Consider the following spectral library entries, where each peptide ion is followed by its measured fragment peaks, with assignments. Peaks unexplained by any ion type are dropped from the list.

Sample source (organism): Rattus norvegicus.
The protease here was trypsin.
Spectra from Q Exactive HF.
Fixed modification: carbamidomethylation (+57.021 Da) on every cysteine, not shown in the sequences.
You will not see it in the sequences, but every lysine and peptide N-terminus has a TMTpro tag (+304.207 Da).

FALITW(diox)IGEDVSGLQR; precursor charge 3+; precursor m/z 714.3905
175.12	102	y1
286.15	47	y2-NH3
302.10	37	internal GED
303.18	52	y2
320.12	124	internal TW(diox)
452.28	110	b1
473.28	128	y4
523.32	360	b2
560.31	282	y5
608.41	64	a3
636.40	962	b3
659.38	292	y6
721.49	41	a4
749.49	599	b4
774.41	275	y7
832.52	207	b5-H2O
850.53	172	b5
885.44	30	y8-H2O
903.45	174	y8
942.46	49	y9-H2O
943.45	37	y9-NH3
960.47	999	y9
1040.61	57	a6
1050.59	104	b6-H2O
1068.60	199	b6
1073.56	202	y10
1274.60	79	y11-NH3
1291.63	37	y11
1392.67	110	y12
Match probability: 90%

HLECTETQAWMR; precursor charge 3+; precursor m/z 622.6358
110.07	999	immonium H
175.12	164	y1
221.64	138	b1(2+)
305.21	159	whole tag
414.28	107	a1
442.27	523	b1
492.24	47	y3
555.36	154	b2
563.28	94	y4
656.40	59	a3
684.40	241	b3
691.33	82	y5
792.38	171	y6
844.43	58	b4
903.41	45	y7-H2O
921.42	122	y7
1022.47	108	y8
1182.50	121	y9
1311.54	58	y10
Match probability: 99%

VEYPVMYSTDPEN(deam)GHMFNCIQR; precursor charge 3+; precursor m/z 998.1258
110.07	93	immonium H
120.08	104	immonium F
136.08	254	immonium Y
175.12	83	y1
197.13	42	internal PV
305.21	45	whole tag
342.13	41	internal DPE
376.29	45	a1
404.28	108	b1
533.33	254	b2
536.21	56	internal PEN(deam)GH
576.29	51	y4
668.39	76	a3
690.34	118	y5
696.39	742	b3
793.44	209	b4
837.40	304	y6
864.52	85	a5
892.51	596	b5
968.44	347	y7
1023.55	311	b6
1105.50	149	y8
1162.52	393	y9
1186.61	76	b7
1277.55	190	y10
1406.59	96	y11
1485.63	86	y12-H2O
1489.72	103	b10
1503.65	999	y12
1618.67	96	y13
1719.72	71	y14
1806.75	78	y15
Match probability: 99%